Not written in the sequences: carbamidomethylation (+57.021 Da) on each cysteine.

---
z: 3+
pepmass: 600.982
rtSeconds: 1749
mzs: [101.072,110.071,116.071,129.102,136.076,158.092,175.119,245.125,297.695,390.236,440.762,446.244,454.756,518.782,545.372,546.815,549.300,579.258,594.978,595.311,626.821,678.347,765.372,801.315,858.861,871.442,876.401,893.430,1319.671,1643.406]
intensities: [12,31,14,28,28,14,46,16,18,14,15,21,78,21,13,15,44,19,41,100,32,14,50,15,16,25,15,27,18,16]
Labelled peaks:
175.119  y1
549.300  y5
678.347  y6
765.372  y7
893.430  y8
297.695  b5++
390.236  b7++
454.756  b8++
518.782  b9++
626.821  b11++
158.092  y1-NH3
245.125  y2-NH3
876.401  y8-NH3
446.244  b8-NH3++
594.978  precursor-H2O+++
595.311  precursor-NH3+++
101.072  imm Q
Possible identities:
  RRPLAANEQSESSLSR	probable, 90%
Modifications: none; Cleavages seen: 7 of 15; Organism: Mus musculus

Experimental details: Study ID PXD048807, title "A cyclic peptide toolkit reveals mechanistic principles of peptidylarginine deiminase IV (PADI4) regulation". The sample analysed here came from Mus musculus. Protein cleavage by trypsin. Data were collected with HCD fragmentation on Q Exactive.